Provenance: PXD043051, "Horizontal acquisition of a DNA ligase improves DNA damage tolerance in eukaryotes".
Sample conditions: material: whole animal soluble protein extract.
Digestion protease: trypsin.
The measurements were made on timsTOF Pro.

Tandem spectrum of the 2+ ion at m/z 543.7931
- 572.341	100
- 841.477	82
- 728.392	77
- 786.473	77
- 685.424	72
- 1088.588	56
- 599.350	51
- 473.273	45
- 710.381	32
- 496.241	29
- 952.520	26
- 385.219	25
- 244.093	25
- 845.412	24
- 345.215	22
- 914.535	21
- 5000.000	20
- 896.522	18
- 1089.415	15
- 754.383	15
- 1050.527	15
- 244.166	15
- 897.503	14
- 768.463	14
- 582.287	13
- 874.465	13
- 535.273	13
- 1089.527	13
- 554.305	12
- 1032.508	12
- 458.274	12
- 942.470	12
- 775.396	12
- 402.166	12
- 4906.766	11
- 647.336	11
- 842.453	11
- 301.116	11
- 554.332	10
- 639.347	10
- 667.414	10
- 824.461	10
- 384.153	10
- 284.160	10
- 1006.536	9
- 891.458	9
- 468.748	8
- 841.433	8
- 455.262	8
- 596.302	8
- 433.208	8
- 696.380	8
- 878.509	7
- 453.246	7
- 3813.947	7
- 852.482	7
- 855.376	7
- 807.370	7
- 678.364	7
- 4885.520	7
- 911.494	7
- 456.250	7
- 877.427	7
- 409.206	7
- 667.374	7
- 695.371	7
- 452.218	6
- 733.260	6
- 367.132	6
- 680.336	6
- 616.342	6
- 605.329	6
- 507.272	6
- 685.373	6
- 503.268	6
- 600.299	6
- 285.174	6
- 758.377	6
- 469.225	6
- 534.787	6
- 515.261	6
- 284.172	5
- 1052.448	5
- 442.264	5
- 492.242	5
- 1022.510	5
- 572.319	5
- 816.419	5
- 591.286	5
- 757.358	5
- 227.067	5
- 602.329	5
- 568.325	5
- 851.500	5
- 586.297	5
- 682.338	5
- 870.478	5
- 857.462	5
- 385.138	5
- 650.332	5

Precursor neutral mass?
1085.572 Da; that is (m/z − 1.00728) times 2.

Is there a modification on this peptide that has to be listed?
No reportable modification.

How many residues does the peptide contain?
Residue count: 10.

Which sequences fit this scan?
* GDQTIVQTPK: 99%

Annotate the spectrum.
y2 at 244.17, b3 at 301.12, y3 at 345.22, b4-H2O at 384.15, b4-NH3 at 385.14, b4 at 402.17, internal QTIV at 442.26, y4-H2O at 455.26, y4-NH3 at 456.25, y4 at 473.27, precursor-H2O^2 at 534.79, y5-H2O at 554.33, y5 at 572.34, b6-H2O at 596.30, y6-H2O at 667.41, y6 at 685.42, y7-H2O at 768.46, y7 at 786.47, y8-H2O at 896.52, y8-NH3 at 897.50, y8 at 914.54

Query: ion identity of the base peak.
At m/z 572.341 the ion is y5, which denotes the last 5 residues (VQTPK), charge 1+.